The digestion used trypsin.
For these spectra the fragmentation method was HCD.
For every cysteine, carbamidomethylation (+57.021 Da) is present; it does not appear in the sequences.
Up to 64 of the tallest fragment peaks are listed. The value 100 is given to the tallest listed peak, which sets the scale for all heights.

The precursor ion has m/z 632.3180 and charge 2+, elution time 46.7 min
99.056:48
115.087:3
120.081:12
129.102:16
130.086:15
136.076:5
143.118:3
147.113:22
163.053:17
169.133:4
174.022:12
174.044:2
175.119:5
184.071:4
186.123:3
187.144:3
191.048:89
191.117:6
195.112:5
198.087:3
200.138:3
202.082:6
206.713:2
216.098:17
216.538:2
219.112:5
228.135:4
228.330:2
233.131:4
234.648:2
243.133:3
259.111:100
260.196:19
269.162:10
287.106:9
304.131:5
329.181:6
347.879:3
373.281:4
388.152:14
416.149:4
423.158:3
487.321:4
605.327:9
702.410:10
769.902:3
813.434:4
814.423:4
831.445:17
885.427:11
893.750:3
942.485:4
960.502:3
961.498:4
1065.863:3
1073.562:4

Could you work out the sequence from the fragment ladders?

Neutral precursor mass: 1262.621 Da, from m/z 632.3180 at charge 2+.

y series | from C-terminus | start H2O + H+ (19.018):
y1 147.113: +128.095 = K
y2 260.196: +113.083 = L/I
y3 373.281: +113.085 = L/I
y4 487.321: +114.040 = N
y6 702.410: +215.089 = possibly N + T, or Q + S
y7 831.445: +129.035 = E
y8 960.502: +129.057 = E
Last y ion to whole peptide (MH+): 303.13 = possibly M(+15.99) + R

The b ions, taken from the N-terminus, build up from a proton (1.007):
b1 191.048: +190.041 = M(+15.99) with the terminal +43.01
b2 304.131: +113.083 = L/I

What the steps support is [Carbamyl]-M[Oxidation]LEE<215.089>NLLK; they leave the rest open. L is written for L/I.

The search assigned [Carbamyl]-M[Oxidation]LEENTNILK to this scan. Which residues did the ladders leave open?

215.089: NT, 215.091 by calculation
The peptide's calculated mass is 1262.618 Da.

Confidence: 99%
Peak labels:
| m/z | ion |
|---|---|
| 147.113 | y1 |
| 260.196 | y2 |
| 373.281 | y3 |
| 487.321 | y4 |
| 702.410 | y6 |
| 831.445 | y7 |
| 960.502 | y8 |
| 191.048 | b1 |
| 304.131 | b2 |
| 129.102 | y1-H2O |
| 130.086 | y1-NH3 |
| 813.434 | y7-H2O |
| 814.423 | y7-NH3 |
| 942.485 | y8-H2O |
| 163.053 | a1 |
| 329.181 | int(TNI) |